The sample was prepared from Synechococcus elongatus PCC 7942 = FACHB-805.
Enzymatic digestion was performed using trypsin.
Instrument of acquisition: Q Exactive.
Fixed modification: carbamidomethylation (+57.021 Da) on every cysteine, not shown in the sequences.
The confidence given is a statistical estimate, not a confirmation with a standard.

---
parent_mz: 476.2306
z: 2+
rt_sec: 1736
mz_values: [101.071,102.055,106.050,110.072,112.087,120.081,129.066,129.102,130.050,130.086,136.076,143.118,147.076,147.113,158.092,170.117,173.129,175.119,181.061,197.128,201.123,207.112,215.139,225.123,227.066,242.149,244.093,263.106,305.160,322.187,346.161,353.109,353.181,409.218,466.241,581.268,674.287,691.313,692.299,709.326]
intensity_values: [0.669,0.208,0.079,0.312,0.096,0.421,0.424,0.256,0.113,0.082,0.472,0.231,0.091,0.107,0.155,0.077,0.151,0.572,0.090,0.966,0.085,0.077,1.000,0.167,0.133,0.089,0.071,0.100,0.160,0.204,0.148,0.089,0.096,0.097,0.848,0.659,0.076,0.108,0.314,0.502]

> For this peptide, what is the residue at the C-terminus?
It is arginine (R).

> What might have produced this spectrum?
1. EIQDGSFR (near certain, 99%)

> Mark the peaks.
y1 at 175.119; y2 at 322.187; y3 at 409.218; y4 at 466.241; y5 at 581.268; y6 at 709.326; y1-NH3 at 158.092; y2-NH3 at 305.160; y6-H2O at 691.313; y6-NH3 at 692.299; y6-H2O(2+) at 346.161; b2-H2O at 225.123; b3-H2O at 353.181; a1 at 102.055; a2 at 215.139; internal IQ at 242.149; internal QD at 244.093; Q immonium at 101.071; R-NH3 immonium at 112.087; F immonium at 120.081